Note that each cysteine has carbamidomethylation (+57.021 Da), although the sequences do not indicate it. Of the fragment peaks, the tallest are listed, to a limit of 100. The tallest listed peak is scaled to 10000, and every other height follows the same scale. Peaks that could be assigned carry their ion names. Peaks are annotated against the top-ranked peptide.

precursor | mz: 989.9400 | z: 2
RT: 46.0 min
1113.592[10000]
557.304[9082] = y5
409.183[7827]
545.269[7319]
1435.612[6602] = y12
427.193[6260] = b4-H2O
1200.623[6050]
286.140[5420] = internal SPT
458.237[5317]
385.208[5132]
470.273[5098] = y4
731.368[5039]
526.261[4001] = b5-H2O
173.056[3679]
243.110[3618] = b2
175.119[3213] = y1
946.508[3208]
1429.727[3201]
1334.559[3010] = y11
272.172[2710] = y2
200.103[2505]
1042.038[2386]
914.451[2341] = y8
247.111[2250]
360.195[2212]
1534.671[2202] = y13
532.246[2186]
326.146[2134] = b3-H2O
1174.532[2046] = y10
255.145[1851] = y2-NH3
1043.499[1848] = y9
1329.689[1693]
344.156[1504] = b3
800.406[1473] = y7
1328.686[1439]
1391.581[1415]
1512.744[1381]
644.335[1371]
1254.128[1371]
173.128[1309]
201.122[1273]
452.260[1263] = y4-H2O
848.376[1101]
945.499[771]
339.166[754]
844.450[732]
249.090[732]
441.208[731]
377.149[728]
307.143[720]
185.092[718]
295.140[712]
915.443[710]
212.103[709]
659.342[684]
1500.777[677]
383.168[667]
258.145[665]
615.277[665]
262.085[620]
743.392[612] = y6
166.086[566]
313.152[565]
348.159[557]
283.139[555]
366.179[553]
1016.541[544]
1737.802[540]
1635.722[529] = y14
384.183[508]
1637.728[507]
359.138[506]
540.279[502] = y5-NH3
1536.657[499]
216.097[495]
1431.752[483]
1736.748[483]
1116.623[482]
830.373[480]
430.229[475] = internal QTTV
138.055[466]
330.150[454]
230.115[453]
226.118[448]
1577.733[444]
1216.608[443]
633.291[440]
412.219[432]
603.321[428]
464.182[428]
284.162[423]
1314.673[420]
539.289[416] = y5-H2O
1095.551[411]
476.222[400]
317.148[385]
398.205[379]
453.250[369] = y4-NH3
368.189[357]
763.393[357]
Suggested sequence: [Carbamyl]-AQTTVTCMENGWSPTPR (prob. 0.99)
Modified residues: carbamylation on the N-terminus | Chemical formula: C81H127N25O29S2 | Theoretical neutral mass: 1977.8673 Da | Explained intensity: 39% | Backbone bonds with an ion: 14 of 16 | Source protein: Complement factor H (CFH, P08603) | Precursor neutral mass: 1977.865 Da

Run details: The sample comes from Homo sapiens. The proteins had been digested by trypsin. Fragmentation = HCD.